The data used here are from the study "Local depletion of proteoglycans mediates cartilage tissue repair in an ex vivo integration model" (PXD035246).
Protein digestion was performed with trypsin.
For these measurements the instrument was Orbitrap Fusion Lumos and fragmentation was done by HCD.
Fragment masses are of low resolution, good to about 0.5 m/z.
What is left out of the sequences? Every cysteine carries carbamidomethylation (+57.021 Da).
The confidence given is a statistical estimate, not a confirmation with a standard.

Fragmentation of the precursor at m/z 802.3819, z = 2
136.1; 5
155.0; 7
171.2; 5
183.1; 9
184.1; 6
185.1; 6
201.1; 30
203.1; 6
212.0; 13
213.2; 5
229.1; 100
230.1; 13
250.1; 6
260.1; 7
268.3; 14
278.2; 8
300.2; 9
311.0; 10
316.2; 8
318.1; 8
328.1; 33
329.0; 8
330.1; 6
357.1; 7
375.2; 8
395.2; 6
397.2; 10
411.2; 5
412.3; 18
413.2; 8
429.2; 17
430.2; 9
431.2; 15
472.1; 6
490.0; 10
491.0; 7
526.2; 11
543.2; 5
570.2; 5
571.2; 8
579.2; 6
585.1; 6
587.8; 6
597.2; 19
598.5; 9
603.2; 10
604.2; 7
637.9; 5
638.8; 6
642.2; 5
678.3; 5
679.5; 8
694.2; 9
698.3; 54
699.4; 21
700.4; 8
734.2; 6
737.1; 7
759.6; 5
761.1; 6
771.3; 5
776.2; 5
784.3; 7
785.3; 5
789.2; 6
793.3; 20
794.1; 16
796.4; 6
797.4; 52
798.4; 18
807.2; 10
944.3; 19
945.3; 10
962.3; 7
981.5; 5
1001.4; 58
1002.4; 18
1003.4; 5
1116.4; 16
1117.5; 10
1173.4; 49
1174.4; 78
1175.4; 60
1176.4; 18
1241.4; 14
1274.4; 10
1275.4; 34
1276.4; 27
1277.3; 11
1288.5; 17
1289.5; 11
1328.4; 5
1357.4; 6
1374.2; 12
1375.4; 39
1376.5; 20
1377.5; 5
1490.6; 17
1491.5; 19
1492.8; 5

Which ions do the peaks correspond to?
y1 at 155.0, a2 at 201.1, b2-17 at 212.0, b2 at 229.1, y2-18 at 250.1, y2 at 268.3, y3 at 397.2, b4 at 431.2, y4 at 526.2, y5-18 at 579.2, b6-18 at 585.1, y5 at 597.2, b6 at 603.2, b7-18 at 642.2, y6 at 698.3, y6 M+1 at 699.4, b8-18 at 789.2, prec-18^2 at 793.3, y7 at 797.4, y7 M+1 at 798.4, b8 at 807.2, y8 at 944.3, y8 M+1 at 945.3, y9 at 1001.4, y9 M+1 at 1002.4, y10 at 1116.4, y10 M+1 at 1117.5, y11 at 1173.4, y12 at 1288.5, y12 M+1 at 1289.5, y13 at 1375.4, y13 M+1 at 1376.5, y14 at 1490.6, y14 M+1 at 1491.5

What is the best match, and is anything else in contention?
IDSDGDGFVTAEELK[Label:13C(6)15N(2)] (prob. 99%)

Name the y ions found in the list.
y1, y2, y3, y4, y5, y6, y7, y8, y9, y10, y11, y12, y13 and y14.

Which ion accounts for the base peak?
You are looking at b2 at m/z 229.1, which corresponds to the first 2 residues (ID), charge 1+.

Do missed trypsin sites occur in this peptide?
Missed sites: 0.

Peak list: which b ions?
b2, b4, b6 and b8.